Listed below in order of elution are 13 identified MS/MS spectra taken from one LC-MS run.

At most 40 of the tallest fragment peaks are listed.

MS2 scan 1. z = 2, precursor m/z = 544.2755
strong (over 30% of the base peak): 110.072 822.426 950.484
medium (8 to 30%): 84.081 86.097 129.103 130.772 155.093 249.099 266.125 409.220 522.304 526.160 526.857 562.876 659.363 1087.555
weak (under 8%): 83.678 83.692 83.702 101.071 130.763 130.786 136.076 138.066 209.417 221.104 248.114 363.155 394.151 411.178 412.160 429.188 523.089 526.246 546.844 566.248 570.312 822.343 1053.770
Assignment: HQYHIRAY
Confidence in the match: 0.99
Runners-up: none in contention
Identified fragments:
mz,ion
110.072,H immonium
822.426,y6
950.484,y7
266.125,b2
659.363,y5
249.099,b2-NH3
522.304,y4
86.097,L/I immonium
409.220,y3
248.114,b2-H2O
411.178,b3-H2O
429.188,b3
570.312,int YHIR
136.076,Y immonium
412.160,b3-NH3
566.248,b4
101.071,Q immonium

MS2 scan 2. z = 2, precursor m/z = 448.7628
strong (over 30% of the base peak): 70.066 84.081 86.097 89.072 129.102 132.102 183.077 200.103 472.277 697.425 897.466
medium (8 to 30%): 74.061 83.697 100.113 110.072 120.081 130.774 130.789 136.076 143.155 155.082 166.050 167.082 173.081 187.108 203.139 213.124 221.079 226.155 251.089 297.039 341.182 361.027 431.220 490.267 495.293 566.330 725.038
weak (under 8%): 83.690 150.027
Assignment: AQPKPATAL
Confidence in the match: 0.98
Runners-up: none in contention
Identified fragments:
mz,ion
472.277,y5
200.103,b2
70.066,P immonium
183.077,b2-NH3
697.425,y7
86.097,L/I immonium
132.102,y1
84.081,K-NH3 immonium
566.330,int PKPATA
226.155,int PK
341.182,int PATA
495.293,int PKPAT
203.139,y2
74.061,T immonium

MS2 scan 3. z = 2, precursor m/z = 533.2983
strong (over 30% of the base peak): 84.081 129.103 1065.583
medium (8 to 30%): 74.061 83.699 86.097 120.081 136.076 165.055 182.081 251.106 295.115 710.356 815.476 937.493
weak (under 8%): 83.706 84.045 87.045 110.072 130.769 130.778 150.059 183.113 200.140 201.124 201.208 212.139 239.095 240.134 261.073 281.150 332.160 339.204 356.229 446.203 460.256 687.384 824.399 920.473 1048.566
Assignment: KQEKLGTVY
Confidence in the match: 0.90
Runners-up: none in contention
Identified fragments:
mz,ion
84.081,K-NH3 immonium
182.081,y1
86.097,L/I immonium
136.076,Y immonium
937.493,y8
74.061,T immonium
240.134,b2-NH3
460.256,y8-H2O++
84.045,E-H2O immonium
920.473,y8-NH3
281.150,y2

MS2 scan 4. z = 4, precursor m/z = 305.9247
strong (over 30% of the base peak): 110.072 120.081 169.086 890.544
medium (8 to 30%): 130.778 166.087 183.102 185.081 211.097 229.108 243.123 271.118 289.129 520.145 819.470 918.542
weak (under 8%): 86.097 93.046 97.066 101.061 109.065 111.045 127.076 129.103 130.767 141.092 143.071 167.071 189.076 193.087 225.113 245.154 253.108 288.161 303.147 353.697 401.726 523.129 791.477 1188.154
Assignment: HQRRQLVHF
Confidence in the match: 0.99
Runners-up: none in contention
Identified fragments:
mz,ion
110.072,H immonium
120.081,F immonium
890.544,a7
166.087,y1
819.470,b6
918.542,b7
791.477,a6
353.697,b5++
86.097,L/I immonium
401.726,b6-NH3++
303.147,y2

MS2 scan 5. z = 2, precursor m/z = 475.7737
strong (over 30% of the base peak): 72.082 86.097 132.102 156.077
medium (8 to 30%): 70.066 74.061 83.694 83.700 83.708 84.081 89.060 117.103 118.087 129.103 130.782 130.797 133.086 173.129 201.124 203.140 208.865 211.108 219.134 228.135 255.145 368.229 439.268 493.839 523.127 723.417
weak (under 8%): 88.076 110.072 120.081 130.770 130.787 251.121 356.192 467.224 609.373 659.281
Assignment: VQNGIALVH
Confidence in the match: 0.99
Runners-up: none in contention
Identified fragments:
mz,ion
72.082,V immonium
86.097,L/I immonium
156.077,y1
228.135,b2
439.268,y4
255.145,y2
211.108,b2-NH3
723.417,y7
368.229,y3
110.072,H immonium
609.373,y6
356.192,int NGIA

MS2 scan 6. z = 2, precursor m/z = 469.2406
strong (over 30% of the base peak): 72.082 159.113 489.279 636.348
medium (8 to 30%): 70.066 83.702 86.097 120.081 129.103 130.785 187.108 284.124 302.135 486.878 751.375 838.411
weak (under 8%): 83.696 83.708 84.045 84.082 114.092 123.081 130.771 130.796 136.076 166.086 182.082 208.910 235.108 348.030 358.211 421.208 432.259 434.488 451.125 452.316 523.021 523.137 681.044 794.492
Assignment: VSDFGGRSL
Confidence in the match: 0.99
Runners-up: none in contention
Identified fragments:
mz,ion
72.082,V immonium
489.279,y5
636.348,y6
159.113,a2
751.375,y7
838.411,y8
187.108,b2
86.097,L/I immonium
120.081,F immonium
284.124,b3-H2O
302.135,b3
432.259,y4
114.092,y1-H2O
358.211,y3-NH3

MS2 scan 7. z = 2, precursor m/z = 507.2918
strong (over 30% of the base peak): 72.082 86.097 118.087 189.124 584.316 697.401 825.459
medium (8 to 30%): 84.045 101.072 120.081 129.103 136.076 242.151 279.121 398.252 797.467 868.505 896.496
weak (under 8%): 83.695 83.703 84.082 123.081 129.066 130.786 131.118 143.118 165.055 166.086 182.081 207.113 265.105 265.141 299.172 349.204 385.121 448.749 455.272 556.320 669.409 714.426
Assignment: RLQGELQAV
Confidence in the match: 0.99
Runners-up: none in contention
Identified fragments:
mz,ion
584.316,b5
86.097,L/I immonium
825.459,b7
697.401,b6
189.124,y2
72.082,V immonium
118.087,y1
101.072,Q immonium
84.045,E-H2O immonium
398.252,b3
896.496,b8
242.151,int LQ
797.467,a7
868.505,a8
299.172,y3-H2O
669.409,a6
556.320,a5
349.204,b6++
448.749,b8++
455.272,b4

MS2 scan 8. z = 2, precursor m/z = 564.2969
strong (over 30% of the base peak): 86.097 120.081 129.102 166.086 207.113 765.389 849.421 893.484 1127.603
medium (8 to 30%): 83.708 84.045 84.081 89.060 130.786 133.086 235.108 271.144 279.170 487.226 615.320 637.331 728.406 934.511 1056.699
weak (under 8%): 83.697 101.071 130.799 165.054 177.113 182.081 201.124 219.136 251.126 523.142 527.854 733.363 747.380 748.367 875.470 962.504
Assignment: SFKQRSDLF
Confidence in the match: 0.99
Runners-up: none in contention
Identified fragments:
mz,ion
207.113,a2
893.484,y7
765.389,y6
849.421,b7
120.081,F immonium
86.097,L/I immonium
166.086,y1
84.081,K-NH3 immonium
637.331,y5
934.511,a8
235.108,b2
279.170,y2
487.226,int QRSD
84.045,Q-NH3 immonium
962.504,b8
747.380,y6-H2O
748.367,y6-NH3
875.470,y7-H2O
101.071,Q immonium

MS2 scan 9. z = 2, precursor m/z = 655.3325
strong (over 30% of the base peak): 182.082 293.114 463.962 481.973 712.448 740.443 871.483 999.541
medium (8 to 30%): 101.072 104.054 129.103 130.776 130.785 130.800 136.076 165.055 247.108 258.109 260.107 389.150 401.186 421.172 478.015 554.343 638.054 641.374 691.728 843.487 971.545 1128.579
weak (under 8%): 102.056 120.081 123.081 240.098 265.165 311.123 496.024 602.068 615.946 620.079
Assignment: VQRVASVMQEY
Confidence in the match: 0.99
Runners-up: none in contention
Identified fragments:
mz,ion
740.443,b7
871.483,b8
999.541,b9
293.114,y2-H2O
182.082,y1
712.448,a7
104.054,M immonium
1128.579,b10
260.107,int MQ
136.076,Y immonium
843.487,a8
258.109,int QE
971.545,a9
641.374,b6
421.172,y3-H2O
101.072,Q immonium
554.343,b5
389.150,int MQE
102.056,E immonium
240.098,int QE-H2O
311.123,y2

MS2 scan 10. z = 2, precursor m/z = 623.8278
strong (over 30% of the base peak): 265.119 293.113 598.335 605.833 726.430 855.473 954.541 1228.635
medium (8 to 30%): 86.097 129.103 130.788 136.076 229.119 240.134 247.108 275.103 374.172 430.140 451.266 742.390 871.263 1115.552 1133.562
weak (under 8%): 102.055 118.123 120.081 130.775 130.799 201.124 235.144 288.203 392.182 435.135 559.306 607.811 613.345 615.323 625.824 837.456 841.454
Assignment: EYVEKFYRI
Confidence in the match: 0.99
Runners-up: none in contention
Identified fragments:
mz,ion
855.473,y6
265.119,a2
954.541,y7
598.335,y4
726.430,y5
293.113,b2
1115.552,b8
451.266,y3
136.076,Y immonium
275.103,b2-H2O
86.097,L/I immonium
374.172,b3-H2O
229.119,int VE
837.456,y6-H2O
392.182,b3
102.055,a1
288.203,y2
120.081,F immonium
201.124,int VE-CO
559.306,y8++

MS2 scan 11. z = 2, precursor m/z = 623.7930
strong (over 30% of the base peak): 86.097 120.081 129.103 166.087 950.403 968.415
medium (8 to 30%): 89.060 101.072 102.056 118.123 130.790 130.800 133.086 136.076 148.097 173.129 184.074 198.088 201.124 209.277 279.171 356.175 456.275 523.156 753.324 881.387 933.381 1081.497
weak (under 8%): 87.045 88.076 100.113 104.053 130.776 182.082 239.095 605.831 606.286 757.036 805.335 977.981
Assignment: KYSNMEQSLF
Confidence in the match: 0.90
Runners-up: none in contention
Identified fragments:
mz,ion
86.097,L/I immonium
120.081,F immonium
950.403,b8-H2O
166.087,y1
968.415,b8
753.324,b6
1081.497,b9
201.124,int SL
279.171,y2
173.129,int SL-CO
136.076,Y immonium
881.387,b7
101.072,Q immonium
102.056,E immonium
104.053,M immonium

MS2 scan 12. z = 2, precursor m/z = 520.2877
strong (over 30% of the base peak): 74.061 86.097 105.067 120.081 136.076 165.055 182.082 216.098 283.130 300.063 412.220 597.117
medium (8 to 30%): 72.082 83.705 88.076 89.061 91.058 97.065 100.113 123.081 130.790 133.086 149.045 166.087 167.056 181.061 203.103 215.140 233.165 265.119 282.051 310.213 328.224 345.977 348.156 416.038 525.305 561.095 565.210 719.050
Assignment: SQITILTTY
Confidence in the match: 0.90
Runners-up: none in contention
Identified fragments:
mz,ion
182.082,y1
86.097,L/I immonium
216.098,b2
136.076,Y immonium
283.130,y2
74.061,T immonium
412.220,b4-H2O
525.305,b5-H2O
310.213,int ITI-H2O
265.119,y2-H2O
328.224,int ITI

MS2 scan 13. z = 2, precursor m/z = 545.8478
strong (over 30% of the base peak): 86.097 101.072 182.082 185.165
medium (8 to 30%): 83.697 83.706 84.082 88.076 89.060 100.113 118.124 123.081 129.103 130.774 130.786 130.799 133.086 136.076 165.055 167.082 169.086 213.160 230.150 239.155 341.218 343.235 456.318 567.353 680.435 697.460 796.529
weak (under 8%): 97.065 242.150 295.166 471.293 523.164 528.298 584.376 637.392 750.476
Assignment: VLQITKIIY
Confidence in the match: 0.99
Runners-up: none in contention
Identified fragments:
mz,ion
86.097,L/I immonium
185.165,a2
182.082,y1
101.072,Q immonium
213.160,b2
796.529,b7
456.318,int ITKI
136.076,Y immonium
230.150,int TK
341.218,b3
84.082,K-NH3 immonium
343.235,int ITK
750.476,y6
242.150,int LQ
637.392,y5
471.293,int QITK
295.166,y2

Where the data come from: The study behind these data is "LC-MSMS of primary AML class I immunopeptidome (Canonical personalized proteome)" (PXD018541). The sample was obtained from Homo sapiens. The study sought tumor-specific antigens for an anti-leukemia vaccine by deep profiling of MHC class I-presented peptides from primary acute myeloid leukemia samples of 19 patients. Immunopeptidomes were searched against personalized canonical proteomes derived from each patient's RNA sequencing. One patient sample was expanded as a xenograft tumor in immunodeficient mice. Sample conditions: material: leukemic blasts; clinical group: acute myeloid leukemia; extract: MHC class I peptides. Protease: none. The mass spectrometer used for acquisition was Q Exactive HF.